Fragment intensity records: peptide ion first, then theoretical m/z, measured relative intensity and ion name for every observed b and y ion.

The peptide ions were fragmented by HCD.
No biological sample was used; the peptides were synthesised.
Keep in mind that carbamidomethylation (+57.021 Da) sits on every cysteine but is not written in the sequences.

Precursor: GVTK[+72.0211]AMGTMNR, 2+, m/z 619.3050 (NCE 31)
157.097 20 [b2]
175.119 11 [y1]
258.145 10 [b3]
289.162 2 [y2]
420.202 2 [y3]
458.261 3 [b4]
490.736 2 [y8^2+]
521.250 5 [y4]
529.298 7 [b5]
532.249 2 [b10^2+]
578.271 27 [y5]
709.312 60 [y6]
780.349 100 [y7]
980.465 10 [y8]
1081.513 17 [y9]

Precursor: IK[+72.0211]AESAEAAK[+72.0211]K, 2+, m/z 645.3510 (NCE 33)
147.113 8 [y1]
301.163 1 [b5^2+]
314.207 37 [b2]
347.229 24 [y2]
385.245 13 [b3]
401.203 9 [b7^2+]
418.266 14 [y3]
472.240 2 [b9^2+]
489.303 15 [y4]
514.287 2 [b4]
588.809 7 [y10^2+]
618.346 9 [y5]
672.356 1 [b6]
689.383 9 [y6]
776.415 23 [y7]
801.399 1 [b7]
872.436 1 [b8]
905.457 31 [y8]
943.473 1 [b9]
976.495 100 [y9]
1143.589 1 [b10]
1176.611 12 [y10]

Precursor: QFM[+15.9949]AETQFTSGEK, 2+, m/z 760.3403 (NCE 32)
147.113 54 [y1]
276.134 37 [b2]
333.177 52 [y3]
420.209 35 [y4]
423.170 2 [b3]
494.207 3 [b4]
521.257 36 [y5]
549.259 3 [y10^2+]
623.249 3 [b5]
668.325 30 [y6]
796.384 47 [y7]
897.431 100 [y8]
1026.474 71 [y9]
1097.511 69 [y10]
1244.546 33 [y11]

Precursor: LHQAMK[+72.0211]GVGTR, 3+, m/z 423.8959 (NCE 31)
175.119 84 [y1]
190.108 1 [b3^2+]
216.632 5 [y4^2+]
251.150 42 [b2]
276.167 9 [y2]
333.188 75 [y3]
345.201 7 [y6^2+]
379.209 23 [b3]
391.205 4 [b6^2+]
419.716 1 [b7^2+]
432.257 21 [y4]
446.239 12 [y8^2+]
450.246 25 [b4]
489.278 100 [y5]
548.284 1 [b10^2+]
578.798 2 [y10^2+]
581.286 15 [b5]
689.394 16 [y6]
781.403 1 [b6]
838.424 3 [b7]
1095.562 1 [b10]